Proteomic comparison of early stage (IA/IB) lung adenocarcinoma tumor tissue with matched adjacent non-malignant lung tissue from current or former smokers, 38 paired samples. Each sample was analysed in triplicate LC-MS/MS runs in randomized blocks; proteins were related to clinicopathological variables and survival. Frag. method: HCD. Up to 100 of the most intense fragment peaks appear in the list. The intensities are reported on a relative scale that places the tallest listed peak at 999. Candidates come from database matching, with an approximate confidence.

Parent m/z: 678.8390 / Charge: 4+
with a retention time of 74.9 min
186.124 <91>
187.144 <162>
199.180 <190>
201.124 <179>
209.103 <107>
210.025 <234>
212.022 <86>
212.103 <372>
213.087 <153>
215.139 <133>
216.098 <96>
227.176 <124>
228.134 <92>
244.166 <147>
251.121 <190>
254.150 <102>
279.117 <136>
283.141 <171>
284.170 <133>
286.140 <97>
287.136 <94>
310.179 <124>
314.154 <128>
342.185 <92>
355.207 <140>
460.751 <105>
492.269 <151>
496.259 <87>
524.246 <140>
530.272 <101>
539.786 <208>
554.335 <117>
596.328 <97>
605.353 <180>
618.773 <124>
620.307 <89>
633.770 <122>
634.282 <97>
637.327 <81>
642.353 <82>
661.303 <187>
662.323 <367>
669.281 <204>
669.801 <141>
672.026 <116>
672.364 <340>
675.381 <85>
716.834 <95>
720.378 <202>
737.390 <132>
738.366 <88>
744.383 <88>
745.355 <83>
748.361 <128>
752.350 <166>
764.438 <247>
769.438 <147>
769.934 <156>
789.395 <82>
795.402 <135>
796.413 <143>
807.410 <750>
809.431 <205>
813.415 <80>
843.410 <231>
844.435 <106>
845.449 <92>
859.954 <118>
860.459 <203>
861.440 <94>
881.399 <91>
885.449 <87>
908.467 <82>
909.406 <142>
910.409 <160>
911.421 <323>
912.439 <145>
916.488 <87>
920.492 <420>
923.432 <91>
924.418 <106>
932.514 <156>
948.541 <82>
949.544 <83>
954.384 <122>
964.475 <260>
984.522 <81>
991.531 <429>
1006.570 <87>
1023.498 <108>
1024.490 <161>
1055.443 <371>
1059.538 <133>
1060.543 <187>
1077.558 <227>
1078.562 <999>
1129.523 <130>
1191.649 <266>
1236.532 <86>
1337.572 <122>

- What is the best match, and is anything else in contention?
  ALTN(deam)AVAHVDDMPNALSALSDLHAHK
How sure: strong
Competing matches: none

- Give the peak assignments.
  284.17 is y2, 355.21 is y3, 492.27 is y4, 605.35 is y5, 720.38 is y6, 807.41 is y7, 920.49 is y8, 460.75 is y8^2+, 991.53 is y9, 1078.56 is y10, 539.79 is y10^2+, 1191.65 is y11, 596.33 is y11^2+, 737.39 is y14^2+, 843.41 is y24^3+, 642.35 is b7, 789.40 is y7-H2O, 1060.54 is y10-H2O, 860.46 is b9-H2O, 861.44 is b9-NH3, 716.83 is b14-H2O^2+, 752.35 is b15-H2O^2+, 283.14 is int PNA, 286.14 is int N(deam)AV

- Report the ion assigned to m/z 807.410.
  That's y7 at m/z 807.410, in other words the last 7 residues (SDLHAHK), charge 1+.